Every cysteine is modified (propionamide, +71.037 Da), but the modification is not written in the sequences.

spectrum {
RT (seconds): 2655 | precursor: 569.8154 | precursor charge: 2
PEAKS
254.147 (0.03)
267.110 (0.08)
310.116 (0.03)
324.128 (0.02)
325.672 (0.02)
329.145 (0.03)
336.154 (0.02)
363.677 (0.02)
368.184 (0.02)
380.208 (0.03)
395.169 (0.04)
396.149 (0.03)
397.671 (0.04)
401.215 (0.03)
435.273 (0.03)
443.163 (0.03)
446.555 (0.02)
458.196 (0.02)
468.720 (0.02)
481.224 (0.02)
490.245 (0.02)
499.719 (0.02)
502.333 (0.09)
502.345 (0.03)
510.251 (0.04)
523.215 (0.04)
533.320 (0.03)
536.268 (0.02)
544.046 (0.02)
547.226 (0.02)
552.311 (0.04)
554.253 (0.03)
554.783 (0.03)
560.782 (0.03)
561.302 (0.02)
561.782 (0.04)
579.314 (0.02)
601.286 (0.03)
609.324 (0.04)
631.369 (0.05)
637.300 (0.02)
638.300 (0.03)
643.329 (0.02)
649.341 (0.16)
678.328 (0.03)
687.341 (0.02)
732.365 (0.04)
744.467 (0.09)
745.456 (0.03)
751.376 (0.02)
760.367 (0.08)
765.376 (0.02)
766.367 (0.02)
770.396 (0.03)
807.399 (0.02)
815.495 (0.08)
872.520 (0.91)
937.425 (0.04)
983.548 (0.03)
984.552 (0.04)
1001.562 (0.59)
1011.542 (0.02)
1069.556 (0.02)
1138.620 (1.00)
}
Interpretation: HEGALETLLR
P(correct): 99%
Also possible: nothing close
Calculated monoisotopic mass: 1137.6142 Da | Precursor mass error: +1.8 ppm | Intensity explained: 67% | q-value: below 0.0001 | Neutral mass: 1137.616 Da
Peak identities:
b2	267.110
b3	324.128
b4	395.169
b5-H2O	490.245
y4	502.333
precursor-NH3²⁺	561.302
y5	631.369
b6	637.300
y6	744.467
y7	815.495
y8	872.520
y9-H2O	983.548
y9-NH3	984.552
y9	1001.562
precursor	1138.620

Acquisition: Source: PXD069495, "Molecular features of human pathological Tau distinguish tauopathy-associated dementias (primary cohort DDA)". The sample was taken from Homo sapiens. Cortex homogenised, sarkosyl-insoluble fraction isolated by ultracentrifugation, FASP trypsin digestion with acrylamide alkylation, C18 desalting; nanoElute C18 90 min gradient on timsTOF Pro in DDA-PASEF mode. The sample: material: cerebral cortex; clinical group: Alzheimer disease; extract: sarkosyl-insoluble fraction. The sample was digested using trypsin. Data were collected on timsTOF Pro.